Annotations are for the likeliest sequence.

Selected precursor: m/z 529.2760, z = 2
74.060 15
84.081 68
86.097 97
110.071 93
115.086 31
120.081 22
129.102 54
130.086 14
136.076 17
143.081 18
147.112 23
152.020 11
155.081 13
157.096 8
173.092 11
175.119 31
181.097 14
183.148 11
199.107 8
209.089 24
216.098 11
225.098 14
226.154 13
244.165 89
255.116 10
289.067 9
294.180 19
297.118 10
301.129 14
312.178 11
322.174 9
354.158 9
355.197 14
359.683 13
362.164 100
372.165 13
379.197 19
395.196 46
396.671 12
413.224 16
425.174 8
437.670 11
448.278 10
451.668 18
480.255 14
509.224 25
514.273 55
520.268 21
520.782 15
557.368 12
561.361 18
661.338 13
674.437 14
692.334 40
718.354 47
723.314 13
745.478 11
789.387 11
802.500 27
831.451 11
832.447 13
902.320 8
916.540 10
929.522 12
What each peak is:
y1+	175.119
y2+	312.178
y3+	413.224
y4+	514.273
y5+	661.338
y6+	718.354
y6++	359.683
y7+	831.451
b2-H2O+	209.089
b3-H2O+	322.174
b4-H2O+	379.197
a2+	199.107
p-H2O++	520.268
T immonium	74.060
L/I immonium	86.097
H immonium	110.071
F immonium	120.081
ID: EPIGFTTHR
Confidence: 99%
PTMs: none | Calculated monoisotopic mass: 1056.5352 Da | Mass error: +2.1 ppm | Share of listed intensity explained: 34% | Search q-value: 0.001 | Neutral mass: 1056.537 Da | Stretches of unproven order: E1-P2
Probable second peptide in the scan: AANGAIIVTTK, 2+, precursor 529.81. Ions: b2+ 143.081, y1+ 147.112, y4+ 448.278, y5+ 561.361, y7+ 745.478, y8+ 802.500, y9+ 916.540

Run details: Sample from Maribacter sp. MAR_2009_72. Recorded for this sample: strain: MAR_2009_72 (DSM 29384); material: cells; medium: HaHa_100V with 0.3 g/L casamino acids; treatment: galactose; dose: 2 g/L; time: harvest at OD600 0.25. Protease: trypsin. Instrument: Q Exactive HF (fragmentation by HCD).